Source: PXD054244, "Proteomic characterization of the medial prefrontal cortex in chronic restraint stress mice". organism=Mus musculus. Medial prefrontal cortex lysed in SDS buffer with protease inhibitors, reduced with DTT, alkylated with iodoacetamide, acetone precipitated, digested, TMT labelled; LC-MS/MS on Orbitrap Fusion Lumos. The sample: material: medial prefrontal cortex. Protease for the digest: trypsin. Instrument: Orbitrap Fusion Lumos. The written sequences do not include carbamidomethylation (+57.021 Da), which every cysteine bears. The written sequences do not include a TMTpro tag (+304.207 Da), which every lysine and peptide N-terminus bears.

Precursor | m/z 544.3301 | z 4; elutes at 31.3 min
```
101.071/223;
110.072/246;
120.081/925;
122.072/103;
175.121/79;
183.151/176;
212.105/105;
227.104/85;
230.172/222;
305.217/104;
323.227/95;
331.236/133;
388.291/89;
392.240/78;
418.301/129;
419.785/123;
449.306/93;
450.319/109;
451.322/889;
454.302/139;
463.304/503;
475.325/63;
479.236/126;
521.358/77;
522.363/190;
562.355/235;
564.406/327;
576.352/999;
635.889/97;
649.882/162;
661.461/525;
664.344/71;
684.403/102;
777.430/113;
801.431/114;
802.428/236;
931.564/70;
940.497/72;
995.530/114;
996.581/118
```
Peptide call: KTSPEFSQPLK
Estimated confidence: probable, 90%
Modifications: only the fixed ones | Formula: C81[13C]21H167N17[15N]6O27 | Precursor error: -0.7 ppm | Intensity explained: 62% | Bond coverage: 7 of 10 | From protein: Thioredoxin-related transmembrane protein 1 (Tmx1, Q8VBT0) | Organism: Mus musculus | Precursor neutral mass: 2173.291 Da
Matched peaks: 101.07 imm(Q), 120.08 imm(F), 227.10 internal-PE, 305.22 tag ion, 331.24 y(3)++, 419.79 b(2)++, 451.32 y(1), 454.30 b(3)-H2O++, 463.30 b(3)++, 564.41 y(2), 576.35 b(5)++, 649.88 b(6)++, 661.46 y(3), 684.40 b(7)-H2O++